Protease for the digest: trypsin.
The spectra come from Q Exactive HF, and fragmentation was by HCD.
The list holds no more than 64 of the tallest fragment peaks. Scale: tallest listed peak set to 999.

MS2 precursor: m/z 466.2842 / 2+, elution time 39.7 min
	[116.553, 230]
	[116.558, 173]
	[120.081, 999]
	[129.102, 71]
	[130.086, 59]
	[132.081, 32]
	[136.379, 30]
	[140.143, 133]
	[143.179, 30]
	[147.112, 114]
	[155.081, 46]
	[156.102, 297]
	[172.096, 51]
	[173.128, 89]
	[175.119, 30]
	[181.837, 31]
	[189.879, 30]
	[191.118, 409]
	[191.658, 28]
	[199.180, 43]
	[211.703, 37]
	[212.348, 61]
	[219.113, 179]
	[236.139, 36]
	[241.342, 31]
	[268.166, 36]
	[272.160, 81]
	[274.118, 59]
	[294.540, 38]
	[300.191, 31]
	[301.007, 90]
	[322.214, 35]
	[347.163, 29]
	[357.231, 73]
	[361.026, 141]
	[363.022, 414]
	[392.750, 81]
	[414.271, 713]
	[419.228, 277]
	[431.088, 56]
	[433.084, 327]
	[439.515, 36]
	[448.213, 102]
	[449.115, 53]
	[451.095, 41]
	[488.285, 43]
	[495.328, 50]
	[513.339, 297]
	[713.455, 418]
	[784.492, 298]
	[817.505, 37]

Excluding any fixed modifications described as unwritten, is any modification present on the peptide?
Yes. The peptide carries the following: lactylation on K3.

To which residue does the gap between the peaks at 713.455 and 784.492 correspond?
The gap is 71.037, which matches alanine (A), residue mass 71.037.

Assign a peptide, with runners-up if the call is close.
FAK[Lactyl]VPGLK
ID confidence: good, 90%

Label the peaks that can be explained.
F immonium (120.08), y4 (414.27), y6 (713.46), a2 (191.12), y7 (784.49), y5 (513.34), b3 (419.23), b2 (219.11), y1 (147.11), int AK[Lactyl] (272.16), y7^2+ (392.75), y6^2+ (357.23), y1-H2O (129.10), y1-NH3 (130.09), int PG (155.08), int PGL (268.17), y3-NH3 (300.19)

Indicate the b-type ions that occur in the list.
b2 and b3.